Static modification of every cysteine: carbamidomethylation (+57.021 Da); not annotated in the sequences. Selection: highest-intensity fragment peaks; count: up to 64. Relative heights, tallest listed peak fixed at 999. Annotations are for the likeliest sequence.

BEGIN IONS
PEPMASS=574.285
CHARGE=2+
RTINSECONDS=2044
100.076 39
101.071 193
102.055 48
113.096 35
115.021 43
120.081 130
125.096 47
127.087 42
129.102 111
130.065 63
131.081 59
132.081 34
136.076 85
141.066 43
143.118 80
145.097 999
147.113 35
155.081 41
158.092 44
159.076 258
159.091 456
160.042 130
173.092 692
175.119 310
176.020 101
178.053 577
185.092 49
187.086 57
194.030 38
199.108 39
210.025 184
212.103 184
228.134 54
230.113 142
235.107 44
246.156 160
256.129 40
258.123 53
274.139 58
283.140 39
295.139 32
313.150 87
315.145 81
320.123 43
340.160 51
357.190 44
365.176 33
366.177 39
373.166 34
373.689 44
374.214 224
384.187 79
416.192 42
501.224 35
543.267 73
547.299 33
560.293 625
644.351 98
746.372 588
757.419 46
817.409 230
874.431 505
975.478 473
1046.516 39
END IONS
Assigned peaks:
mz,ion
175.119,y1 +R
246.156,y2 +A
374.214,y3 +Q
560.293,y4 +W
746.372,y5 +W
373.689,y5(2+)
817.409,y6 +A
874.431,y7 +G
975.478,y8 +T
1046.516,y9 +A
173.092,b2 +TA
274.139,b3 +T
158.092,y1-NH3
357.190,y3-NH3
543.267,y4-NH3
365.176,y5-NH3(2+)
155.081,b2-H2O
256.129,b3-H2O
313.150,b4-H2O
384.187,b5-H2O
145.097,a2
131.081,TG-CO internal
141.066,TG-H2O internal
159.076,TG internal
212.103,ATG-H2O internal
230.113,ATG internal
258.123,AW internal
315.145,WQ internal
373.166,WW internal
416.192,TGAW internal
501.224,WWQ internal
101.071,imm(Q)
159.091,imm(W)
What it could be:
#1 TATGAWWQAR [99%]
PTMs: none; Elemental formula: C52H74N16O14; Intensity explained: 74%; Cleavages seen: 9 of 9; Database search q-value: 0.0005; Order not shown by the fragments: none

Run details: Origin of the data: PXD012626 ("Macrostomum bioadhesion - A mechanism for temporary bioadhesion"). organism=Macrostomum lignano. Conditions of this sample: strain: DV1; material: adhesive footprints. The digest was prepared with trypsin. The instrument in this experiment was Q Exactive; ions were fragmented by HCD.